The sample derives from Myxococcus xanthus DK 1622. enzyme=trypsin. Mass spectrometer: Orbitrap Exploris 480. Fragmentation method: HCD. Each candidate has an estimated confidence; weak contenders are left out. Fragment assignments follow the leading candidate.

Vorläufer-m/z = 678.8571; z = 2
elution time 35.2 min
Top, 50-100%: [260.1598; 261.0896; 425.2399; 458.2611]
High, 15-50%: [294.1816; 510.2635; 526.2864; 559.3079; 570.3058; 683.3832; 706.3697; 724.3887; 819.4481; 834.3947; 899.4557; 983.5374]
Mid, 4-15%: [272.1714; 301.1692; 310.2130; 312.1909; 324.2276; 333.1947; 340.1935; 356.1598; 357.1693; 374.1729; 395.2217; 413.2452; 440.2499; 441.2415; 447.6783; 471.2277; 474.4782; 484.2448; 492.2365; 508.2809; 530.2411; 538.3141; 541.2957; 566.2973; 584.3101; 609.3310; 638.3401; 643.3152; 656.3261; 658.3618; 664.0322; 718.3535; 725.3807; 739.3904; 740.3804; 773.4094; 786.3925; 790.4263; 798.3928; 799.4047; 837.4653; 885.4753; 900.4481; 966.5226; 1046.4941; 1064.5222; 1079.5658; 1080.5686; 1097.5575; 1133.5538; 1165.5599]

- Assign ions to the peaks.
  260.16 is y2+ +LQ | 458.26 is y4+ +PT | 559.31 is y5+ +T | 773.41 is y7+ +VD | 983.54 is y9+ +PI | 261.09 is b2+ +EM | 374.17 is b3+ +L | 471.23 is b4+ +P | 584.31 is b5+ +I | 683.38 is b6+ +V | 798.39 is b7+ +D | 899.46 is b8+ +T | 1097.56 is b10+ +PT | 440.25 is y4-H2O+ | 441.24 is y4-NH3+ | 541.30 is y5-H2O+ | 656.33 is y6-H2O+ | 966.52 is y9-NH3+ | 356.16 is b3-H2O+ | 566.30 is b5-H2O+ | 294.18 is internal PTL-H2O | 310.21 is internal PIV | 312.19 is internal PTL | 324.23 is internal LPI | 425.24 is internal PIVD | 526.29 is internal PIVDT

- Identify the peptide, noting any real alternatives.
  EMLPIVDTPTLQ (confidence 99%)